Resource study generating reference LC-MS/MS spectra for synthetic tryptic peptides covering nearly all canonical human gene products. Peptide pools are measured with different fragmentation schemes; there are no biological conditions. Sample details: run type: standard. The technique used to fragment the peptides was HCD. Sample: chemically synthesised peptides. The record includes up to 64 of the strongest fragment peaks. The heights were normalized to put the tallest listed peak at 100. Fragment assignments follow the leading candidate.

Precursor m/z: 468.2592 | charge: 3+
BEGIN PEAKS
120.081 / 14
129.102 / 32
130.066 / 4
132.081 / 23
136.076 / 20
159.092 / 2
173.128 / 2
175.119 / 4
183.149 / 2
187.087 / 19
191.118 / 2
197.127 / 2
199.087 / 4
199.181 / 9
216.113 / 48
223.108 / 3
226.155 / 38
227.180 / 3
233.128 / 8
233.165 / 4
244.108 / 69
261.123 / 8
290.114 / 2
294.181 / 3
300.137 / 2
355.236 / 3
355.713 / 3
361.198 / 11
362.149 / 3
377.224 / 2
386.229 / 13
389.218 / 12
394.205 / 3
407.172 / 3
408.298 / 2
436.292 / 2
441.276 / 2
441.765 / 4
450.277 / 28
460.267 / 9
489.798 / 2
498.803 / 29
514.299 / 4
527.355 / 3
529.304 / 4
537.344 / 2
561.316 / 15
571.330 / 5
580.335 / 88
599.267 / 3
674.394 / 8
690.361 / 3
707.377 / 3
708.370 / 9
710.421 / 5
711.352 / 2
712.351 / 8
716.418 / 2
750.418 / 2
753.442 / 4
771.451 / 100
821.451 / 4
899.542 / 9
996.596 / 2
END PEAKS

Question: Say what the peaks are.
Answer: 175.119 y1 +R, 361.198 y2 +W, 460.267 y3 +V, 561.316 y4 +T, 674.394 y5 +L, 771.451 y6 +P, 386.229 y6++, 899.542 y7 +K, 450.277 y7++, 996.596 y8 +P, 498.803 y8++, 580.335 y9++ +Y, 244.108 b2 +GW, 407.172 b3 +Y, 753.442 y6-H2O, 377.224 y6-H2O++, 441.276 y7-H2O++, 441.765 y7-NH3++, 489.798 y8-H2O++, 571.330 y9-H2O++, 712.351 b6-NH3, 216.113 a2, 226.155 int PK, 233.128 int YP-CO, 261.123 int YP, 389.218 int YPK, 436.292 int PKPL, 136.076 Y immonium, 159.092 W immonium

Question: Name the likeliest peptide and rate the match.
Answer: GWYPKPLTVWR, probability 99%

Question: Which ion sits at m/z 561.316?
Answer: What appears at m/z 561.316 is y4, namely the last 4 residues (TVWR), charge 1+.

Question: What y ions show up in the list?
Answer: y1, y2, y3, y4, y5, y6, y7, y8 and y9.

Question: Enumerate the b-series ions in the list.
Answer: b2 and b3.